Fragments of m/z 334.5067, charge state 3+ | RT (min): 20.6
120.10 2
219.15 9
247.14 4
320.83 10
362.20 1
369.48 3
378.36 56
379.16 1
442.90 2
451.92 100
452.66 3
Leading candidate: VFDSSYKR
Conf.: very likely
Other contenders: none found
Modified residues: none; Calculated monoisotopic mass: 1000.4978 Da; Error: +0.5 ppm; Intensity explained: 96%; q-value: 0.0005; Neutral mass: 1000.498 Da
Peak labels:
120.10 2 immonium F
219.15 9 a2+
247.14 4 b2+
320.83 10 y5++
362.20 1 b3+
369.48 3 none
378.36 56 y6++
379.16 1 none
442.90 2 y7-H2O++
451.92 100 y7++
452.66 3 none

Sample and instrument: The enzyme used for digestion was trypsin. Peptides were fragmented with CID and the spectra were recorded on LTQ Orbitrap Velos. Expect fragment mass errors of up to 0.5 m/z.